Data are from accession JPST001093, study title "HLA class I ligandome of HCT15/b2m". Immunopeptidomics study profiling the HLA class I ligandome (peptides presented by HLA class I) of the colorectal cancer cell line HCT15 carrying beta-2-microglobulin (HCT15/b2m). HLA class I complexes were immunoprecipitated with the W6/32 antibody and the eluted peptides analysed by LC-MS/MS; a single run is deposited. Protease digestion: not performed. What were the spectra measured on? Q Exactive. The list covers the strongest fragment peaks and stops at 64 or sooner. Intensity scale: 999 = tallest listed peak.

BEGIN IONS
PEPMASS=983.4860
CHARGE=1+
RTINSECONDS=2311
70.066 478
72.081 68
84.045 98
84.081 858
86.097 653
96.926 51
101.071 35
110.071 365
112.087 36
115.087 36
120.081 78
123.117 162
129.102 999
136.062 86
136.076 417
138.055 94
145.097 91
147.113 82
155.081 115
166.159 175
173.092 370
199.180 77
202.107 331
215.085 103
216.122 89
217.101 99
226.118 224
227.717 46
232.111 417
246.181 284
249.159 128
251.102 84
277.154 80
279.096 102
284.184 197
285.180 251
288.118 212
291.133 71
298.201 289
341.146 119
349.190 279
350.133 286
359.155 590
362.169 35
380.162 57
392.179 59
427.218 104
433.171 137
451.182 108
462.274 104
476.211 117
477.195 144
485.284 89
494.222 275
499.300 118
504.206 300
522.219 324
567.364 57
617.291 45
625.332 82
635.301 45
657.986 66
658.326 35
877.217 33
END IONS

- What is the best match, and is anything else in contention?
  - ATADYICKV (confident)

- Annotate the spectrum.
  72.081 [imm V] | 84.081 [imm K-NH3] | 86.097 [imm L/I] | 136.076 [imm Y] | 145.097 [a2] | 173.092 [b2] | 246.181 [y2] | 288.118 [TAD internal] | 341.146 [b4-H2O] | 349.190 [y3] | 350.133 [ADY internal] | 359.155 [b4] | 380.162 [YIC internal] | 392.179 [DYI internal] | 451.182 [TADY internal] | 462.274 [y4] | 494.222 [a5] | 504.206 [b5-H2O] | 522.219 [b5] | 617.291 [b6-H2O] | 625.332 [y5] | 635.301 [b6]

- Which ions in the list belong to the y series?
  y2, y3, y4 and y5.

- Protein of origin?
  ATP-citrate synthase (ACLY, P53396), residues 223 to 231.

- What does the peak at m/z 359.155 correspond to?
  m/z 359.155 is identified as b4, representing the first 4 residues (ATAD), charge 1+.

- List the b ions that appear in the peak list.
  b2, b4, b5 and b6.